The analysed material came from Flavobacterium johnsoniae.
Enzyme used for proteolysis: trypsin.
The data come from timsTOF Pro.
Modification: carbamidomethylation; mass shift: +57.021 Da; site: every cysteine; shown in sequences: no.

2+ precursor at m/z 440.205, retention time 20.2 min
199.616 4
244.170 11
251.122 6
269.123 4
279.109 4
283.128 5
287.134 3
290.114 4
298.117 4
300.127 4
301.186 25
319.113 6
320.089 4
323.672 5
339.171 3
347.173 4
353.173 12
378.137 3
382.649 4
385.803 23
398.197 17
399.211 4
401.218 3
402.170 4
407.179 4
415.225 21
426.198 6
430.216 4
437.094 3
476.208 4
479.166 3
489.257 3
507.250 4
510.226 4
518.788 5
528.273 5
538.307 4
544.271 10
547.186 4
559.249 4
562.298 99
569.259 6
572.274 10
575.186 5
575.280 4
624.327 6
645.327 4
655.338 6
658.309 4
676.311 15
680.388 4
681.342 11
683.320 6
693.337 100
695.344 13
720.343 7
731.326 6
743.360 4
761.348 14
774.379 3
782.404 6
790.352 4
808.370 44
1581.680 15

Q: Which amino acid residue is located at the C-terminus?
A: Lysine, written K.

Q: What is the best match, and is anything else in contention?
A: ADMFNGPK
Assignment confidence: 0.99

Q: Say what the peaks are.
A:
* 693.34 = y6
* 562.30 = y5
* 808.37 = y7
* 301.19 = y3
* 415.23 = y4
* 398.20 = y4-NH3
* 676.31 = y6-NH3
* 244.17 = y2
* 790.35 = y7-H2O
* 290.11 = a3
* 269.12 = int NGP
* 347.17 = y6^2

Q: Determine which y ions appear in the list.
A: y2, y3, y4, y5, y6 and y7.